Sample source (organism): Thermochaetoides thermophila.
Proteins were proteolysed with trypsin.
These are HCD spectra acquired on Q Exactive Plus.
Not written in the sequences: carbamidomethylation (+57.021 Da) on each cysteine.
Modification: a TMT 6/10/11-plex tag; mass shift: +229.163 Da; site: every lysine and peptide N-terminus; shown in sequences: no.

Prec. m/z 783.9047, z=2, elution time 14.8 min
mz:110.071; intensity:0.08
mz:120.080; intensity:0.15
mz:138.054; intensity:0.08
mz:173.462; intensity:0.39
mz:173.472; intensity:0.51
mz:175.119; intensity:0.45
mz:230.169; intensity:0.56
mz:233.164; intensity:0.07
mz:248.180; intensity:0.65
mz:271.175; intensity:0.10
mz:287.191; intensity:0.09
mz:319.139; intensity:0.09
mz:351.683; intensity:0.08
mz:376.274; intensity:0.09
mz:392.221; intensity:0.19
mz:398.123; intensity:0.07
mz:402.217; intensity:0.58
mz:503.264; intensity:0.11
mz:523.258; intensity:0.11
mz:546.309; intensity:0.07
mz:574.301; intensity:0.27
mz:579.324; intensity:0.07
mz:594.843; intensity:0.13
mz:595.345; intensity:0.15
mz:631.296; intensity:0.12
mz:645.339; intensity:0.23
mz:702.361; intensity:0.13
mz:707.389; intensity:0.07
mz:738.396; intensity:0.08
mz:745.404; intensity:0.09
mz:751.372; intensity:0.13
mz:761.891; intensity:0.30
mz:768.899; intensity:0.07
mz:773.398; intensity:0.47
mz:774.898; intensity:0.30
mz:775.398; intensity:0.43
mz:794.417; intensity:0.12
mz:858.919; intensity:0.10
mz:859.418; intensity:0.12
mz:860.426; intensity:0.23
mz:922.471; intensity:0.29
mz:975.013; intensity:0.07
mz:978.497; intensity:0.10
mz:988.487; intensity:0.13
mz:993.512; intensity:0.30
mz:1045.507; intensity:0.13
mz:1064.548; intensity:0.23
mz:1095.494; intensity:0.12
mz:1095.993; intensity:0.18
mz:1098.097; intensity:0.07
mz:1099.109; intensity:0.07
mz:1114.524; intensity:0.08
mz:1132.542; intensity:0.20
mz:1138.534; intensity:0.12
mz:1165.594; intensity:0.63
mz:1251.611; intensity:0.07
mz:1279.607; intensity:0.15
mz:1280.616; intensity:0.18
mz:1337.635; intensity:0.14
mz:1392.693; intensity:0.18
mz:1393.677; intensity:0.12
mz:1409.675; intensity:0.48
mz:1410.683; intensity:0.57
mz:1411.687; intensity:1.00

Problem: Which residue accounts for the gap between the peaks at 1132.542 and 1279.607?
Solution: The gap equals 147.065 and corresponds to phenylalanine (F), which has a residue mass of 147.068.

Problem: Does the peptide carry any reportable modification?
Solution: The answer is no.

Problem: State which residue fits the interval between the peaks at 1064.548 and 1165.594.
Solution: A residue mass of 101.048, that of threonine (T), matches the observed gap of 101.046.

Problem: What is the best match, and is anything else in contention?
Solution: GDTAAGASQGSFIR, probability 0.99

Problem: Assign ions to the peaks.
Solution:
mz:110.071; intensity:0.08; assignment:?
mz:120.080; intensity:0.15; assignment:immonium F
mz:138.054; intensity:0.08; assignment:?
mz:173.462; intensity:0.39; assignment:?
mz:173.472; intensity:0.51; assignment:?
mz:175.119; intensity:0.45; assignment:y1+
mz:230.169; intensity:0.56; assignment:whole tag
mz:233.164; intensity:0.07; assignment:?
mz:248.180; intensity:0.65; assignment:?
mz:271.175; intensity:0.10; assignment:y2-NH3+
mz:287.191; intensity:0.09; assignment:b1+
mz:319.139; intensity:0.09; assignment:?
mz:351.683; intensity:0.08; assignment:?
mz:376.274; intensity:0.09; assignment:?
mz:392.221; intensity:0.19; assignment:?
mz:398.123; intensity:0.07; assignment:?
mz:402.217; intensity:0.58; assignment:b2+
mz:503.264; intensity:0.11; assignment:b3+
mz:523.258; intensity:0.11; assignment:?
mz:546.309; intensity:0.07; assignment:a4+
mz:574.301; intensity:0.27; assignment:b4+
mz:579.324; intensity:0.07; assignment:y5+
mz:594.843; intensity:0.13; assignment:?
mz:595.345; intensity:0.15; assignment:?
mz:631.296; intensity:0.12; assignment:?
mz:645.339; intensity:0.23; assignment:b5+
mz:702.361; intensity:0.13; assignment:b6+
mz:707.389; intensity:0.07; assignment:y6+
mz:738.396; intensity:0.08; assignment:?
mz:745.404; intensity:0.09; assignment:a7+
mz:751.372; intensity:0.13; assignment:?
mz:761.891; intensity:0.30; assignment:?
mz:768.899; intensity:0.07; assignment:?
mz:773.398; intensity:0.47; assignment:b7+
mz:774.898; intensity:0.30; assignment:parent-H2O++
mz:775.398; intensity:0.43; assignment:parent-NH3++
mz:794.417; intensity:0.12; assignment:y7+
mz:858.919; intensity:0.10; assignment:?
mz:859.418; intensity:0.12; assignment:?
mz:860.426; intensity:0.23; assignment:b8+
mz:922.471; intensity:0.29; assignment:y9+
mz:975.013; intensity:0.07; assignment:?
mz:978.497; intensity:0.10; assignment:?
mz:988.487; intensity:0.13; assignment:b9+
mz:993.512; intensity:0.30; assignment:y10+
mz:1045.507; intensity:0.13; assignment:b10+
mz:1064.548; intensity:0.23; assignment:y11+
mz:1095.494; intensity:0.12; assignment:?
mz:1095.993; intensity:0.18; assignment:?
mz:1098.097; intensity:0.07; assignment:?
mz:1099.109; intensity:0.07; assignment:?
mz:1114.524; intensity:0.08; assignment:b11-H2O+
mz:1132.542; intensity:0.20; assignment:b11+
mz:1138.534; intensity:0.12; assignment:?
mz:1165.594; intensity:0.63; assignment:y12+
mz:1251.611; intensity:0.07; assignment:a12+
mz:1279.607; intensity:0.15; assignment:b12+
mz:1280.616; intensity:0.18; assignment:y13+
mz:1337.635; intensity:0.14; assignment:?
mz:1392.693; intensity:0.18; assignment:b13+
mz:1393.677; intensity:0.12; assignment:?
mz:1409.675; intensity:0.48; assignment:?
mz:1410.683; intensity:0.57; assignment:?
mz:1411.687; intensity:1.00; assignment:?

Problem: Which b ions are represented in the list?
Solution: b1, b2, b3, b4, b5, b6, b7, b8, b9, b10, b11, b12 and b13.

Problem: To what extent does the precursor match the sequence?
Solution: Compared with the calculated m/z (783.9073), the error amounts to -3.3 ppm.

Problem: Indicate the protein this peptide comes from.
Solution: Vacuolar transporter chaperone complex subunit 4 (CTHT_0057210, G0SCH1, Chaetomium thermophilum), residues 197 to 210.

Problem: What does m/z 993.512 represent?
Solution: At m/z 993.512 the ion is y10+, which denotes the last 10 residues (AGASQGSFIR), charge 1+.